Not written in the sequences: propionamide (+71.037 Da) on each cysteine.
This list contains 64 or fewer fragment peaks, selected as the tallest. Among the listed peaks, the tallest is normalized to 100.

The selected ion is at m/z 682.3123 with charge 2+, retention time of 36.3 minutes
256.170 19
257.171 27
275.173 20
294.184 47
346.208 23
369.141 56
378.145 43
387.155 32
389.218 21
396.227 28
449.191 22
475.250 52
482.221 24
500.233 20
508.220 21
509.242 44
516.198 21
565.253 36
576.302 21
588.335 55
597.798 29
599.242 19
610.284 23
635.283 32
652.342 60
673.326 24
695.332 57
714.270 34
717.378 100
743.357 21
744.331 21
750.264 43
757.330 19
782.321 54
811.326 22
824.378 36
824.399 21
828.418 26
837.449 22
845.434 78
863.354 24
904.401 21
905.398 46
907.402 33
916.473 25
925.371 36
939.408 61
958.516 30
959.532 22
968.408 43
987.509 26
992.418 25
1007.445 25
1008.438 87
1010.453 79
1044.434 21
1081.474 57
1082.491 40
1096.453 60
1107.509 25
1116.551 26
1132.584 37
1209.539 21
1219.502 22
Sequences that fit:
  GPIQWM(+15.99)ACENK | 90%
Chemical formula: C58H90N16O18S2
Calculated monoisotopic mass: 1362.6060 Da
Error: +2.9 ppm
Explained intensity: 11%
Bonds covered: 5 of 10
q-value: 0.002
Species: Homo sapiens
Neutral mass: 1362.610 Da
Residues the ladder does not order: G1-P2, A7-K11
Peak labels:
256.170 19 ?
257.171 27 ?
275.173 20 ?
294.184 47 ?
346.208 23 ?
369.141 56 ?
378.145 43 ?
387.155 32 ?
389.218 21 ?
396.227 28 b4
449.191 22 ?
475.250 52 ?
482.221 24 ?
500.233 20 ?
508.220 21 ?
509.242 44 ?
516.198 21 ?
565.253 36 ?
576.302 21 ?
588.335 55 ?
597.798 29 ?
599.242 19 ?
610.284 23 ?
635.283 32 y5
652.342 60 ?
673.326 24 ?
695.332 57 ?
714.270 34 ?
717.378 100 ?
743.357 21 ?
744.331 21 ?
750.264 43 ?
757.330 19 ?
782.321 54 y6
811.326 22 ?
824.378 36 ?
824.399 21 ?
828.418 26 ?
837.449 22 ?
845.434 78 ?
863.354 24 ?
904.401 21 y7-CH4SO
905.398 46 ?
907.402 33 ?
916.473 25 ?
925.371 36 ?
939.408 61 ?
958.516 30 ?
959.532 22 ?
968.408 43 y7
987.509 26 ?
992.418 25 ?
1007.445 25 ?
1008.438 87 ?
1010.453 79 ?
1044.434 21 ?
1081.474 57 ?
1082.491 40 ?
1096.453 60 y8
1107.509 25 ?
1116.551 26 ?
1132.584 37 ?
1209.539 21 y9
1219.502 22 ?

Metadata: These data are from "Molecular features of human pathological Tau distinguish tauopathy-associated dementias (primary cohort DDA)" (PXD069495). The material is from Homo sapiens. Sample conditions: material: cerebral cortex; clinical group: chronic traumatic encephalopathy; extract: sarkosyl-insoluble fraction. For digestion, trypsin was used. The mass spectrometer used for acquisition was timsTOF Pro.